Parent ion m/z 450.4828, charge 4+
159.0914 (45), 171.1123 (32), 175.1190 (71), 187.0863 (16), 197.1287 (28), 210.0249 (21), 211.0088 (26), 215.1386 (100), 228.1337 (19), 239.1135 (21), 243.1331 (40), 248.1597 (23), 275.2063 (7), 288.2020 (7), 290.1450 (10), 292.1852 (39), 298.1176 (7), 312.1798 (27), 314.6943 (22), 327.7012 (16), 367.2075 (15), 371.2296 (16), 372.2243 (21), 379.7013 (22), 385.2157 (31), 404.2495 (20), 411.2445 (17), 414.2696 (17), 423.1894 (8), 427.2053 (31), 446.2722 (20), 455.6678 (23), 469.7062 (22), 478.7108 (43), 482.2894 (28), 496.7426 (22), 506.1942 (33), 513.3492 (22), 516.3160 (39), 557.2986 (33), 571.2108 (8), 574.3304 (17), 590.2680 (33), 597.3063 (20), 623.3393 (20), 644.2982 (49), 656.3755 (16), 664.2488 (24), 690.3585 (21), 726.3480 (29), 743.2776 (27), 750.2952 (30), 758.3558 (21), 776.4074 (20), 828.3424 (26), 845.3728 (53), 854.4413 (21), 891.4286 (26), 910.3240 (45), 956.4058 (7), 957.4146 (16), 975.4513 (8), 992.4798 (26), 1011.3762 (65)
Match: LKEWVAVQSNSGDHTK
Confidence: 99%
Runners-up: -
Formula: C78H123N23O26
Calculated monoisotopic mass: 1797.9010 Da
Precursor error: +0.6 ppm
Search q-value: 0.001
Organism: Salmo salar
Neutral mass: 1797.902 Da
Peak assignments: immonium W (159.09), y2 (248.16), y3-H2O (367.21), b3 (371.23), y3 (385.22), y8++ (423.19), y9-NH3++ (478.71), y6 (644.30), b5 (656.38), y8-NH3 (828.34), y8 (845.37), y9-NH3 (956.41)

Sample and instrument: Sample organism: Salmo salar. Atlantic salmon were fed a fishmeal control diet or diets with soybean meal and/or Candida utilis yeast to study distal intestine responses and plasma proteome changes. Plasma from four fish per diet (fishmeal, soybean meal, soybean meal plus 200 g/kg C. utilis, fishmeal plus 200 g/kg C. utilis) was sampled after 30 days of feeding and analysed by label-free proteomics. The sample: material: blood plasma. Digestion of the proteins employed trypsin. Acquisition was done on Q Exactive.